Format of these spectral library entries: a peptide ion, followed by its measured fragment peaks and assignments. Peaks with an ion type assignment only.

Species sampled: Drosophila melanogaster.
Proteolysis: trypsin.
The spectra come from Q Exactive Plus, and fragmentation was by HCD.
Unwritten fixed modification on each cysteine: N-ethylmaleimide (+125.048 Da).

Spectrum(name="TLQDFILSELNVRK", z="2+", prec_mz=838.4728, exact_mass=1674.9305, ms2=[(120.081, 16.4, "Imm-F"), (129.103, 12.2, "y1-H2O"), (130.086, 5.2, "y1-NH3"), (147.113, 7.1, "y1"), (187.144, 43.1, "a2"), (197.128, 4.0, "b2-H2O"), (215.139, 20.2, "b2"), (242.150, 6.0, "internal LQ"), (244.093, 21.8, "internal QD"), (261.159, 4.0, "internal FI"), (263.103, 4.3, "internal DF"), (303.214, 12.1, "y2"), (343.197, 11.6, "b3"), (357.177, 3.7, "internal LQD"), (376.187, 4.2, "internal DFI"), (391.162, 9.3, "internal QDF"), (402.281, 4.1, "y3"), (440.214, 4.0, "b4-H2O"), (458.224, 20.1, "b4"), (504.245, 8.2, "internal LQDF"), (516.325, 12.2, "y4"), (577.299, 9.3, "a5"), (587.282, 8.5, "b5-H2O"), (605.293, 17.0, "b5"), (609.863, 5.7, "y10²⁺"), (629.411, 14.9, "y5"), (667.378, 4.8, "y11²⁺"), (700.369, 7.5, "b6-H2O"), (718.378, 8.4, "b6"), (722.401, 14.5, "y12-H2O²⁺"), (722.895, 17.0, "y12-NH3²⁺"), (731.407, 35.2, "y12²⁺"), (758.453, 16.5, "y6"), (787.952, 5.7, "y13²⁺"), (813.451, 5.3, "b7-H2O"), (829.467, 9.5, "parent-H2O²⁺"), (829.962, 13.0, "parent-NH3²⁺"), (831.460, 6.2, "b7"), (845.485, 67.9, "y7"), (941.548, 3.7, "y8-NH3"), (958.568, 100.0, "y8"), (1071.653, 44.6, "y9"), (1218.722, 24.2, "y10"), (1333.747, 41.7, "y11"), (1461.809, 15.7, "y12")])
Conf.: 99%